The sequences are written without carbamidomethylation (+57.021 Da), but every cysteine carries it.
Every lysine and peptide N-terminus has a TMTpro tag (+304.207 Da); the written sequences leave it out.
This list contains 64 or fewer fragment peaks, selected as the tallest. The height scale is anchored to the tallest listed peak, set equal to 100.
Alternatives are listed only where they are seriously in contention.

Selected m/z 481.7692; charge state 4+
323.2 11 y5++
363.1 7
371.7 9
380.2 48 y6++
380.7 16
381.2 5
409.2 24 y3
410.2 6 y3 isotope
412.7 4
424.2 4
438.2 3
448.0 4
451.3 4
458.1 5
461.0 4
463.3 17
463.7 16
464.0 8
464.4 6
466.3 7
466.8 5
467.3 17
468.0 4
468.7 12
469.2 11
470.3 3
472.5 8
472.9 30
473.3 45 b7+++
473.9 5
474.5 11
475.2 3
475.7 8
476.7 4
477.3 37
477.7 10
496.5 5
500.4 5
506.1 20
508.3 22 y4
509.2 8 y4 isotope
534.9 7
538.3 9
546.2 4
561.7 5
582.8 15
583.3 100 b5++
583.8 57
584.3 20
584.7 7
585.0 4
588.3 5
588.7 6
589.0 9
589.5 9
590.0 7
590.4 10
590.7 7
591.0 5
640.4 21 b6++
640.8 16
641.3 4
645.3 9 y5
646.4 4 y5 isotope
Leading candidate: SKEPDNHVYAR
Assignment confidence: 99%
Formula: C72[13C]14H136N20[15N]4O25
Bond coverage: 4 of 10
Protein match: Glutathione hydrolase (LOC700936, A0A5F7ZVA7)
Species: Macaca mulatta
Measured neutral mass: 1923.048 Da
Specificity: one end was not made by the enzyme
Residues whose order the peaks leave open: S1-D5, Y9-R11

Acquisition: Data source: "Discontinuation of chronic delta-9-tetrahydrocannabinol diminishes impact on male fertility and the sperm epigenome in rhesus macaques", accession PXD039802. Organism: Macaca mulatta. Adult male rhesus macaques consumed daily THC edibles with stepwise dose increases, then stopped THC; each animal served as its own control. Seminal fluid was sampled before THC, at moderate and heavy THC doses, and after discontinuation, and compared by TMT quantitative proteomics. Peptides were produced with trypsin as the protease. The data come from Orbitrap Fusion. The fragment scans are low resolution (about ±0.5 m/z).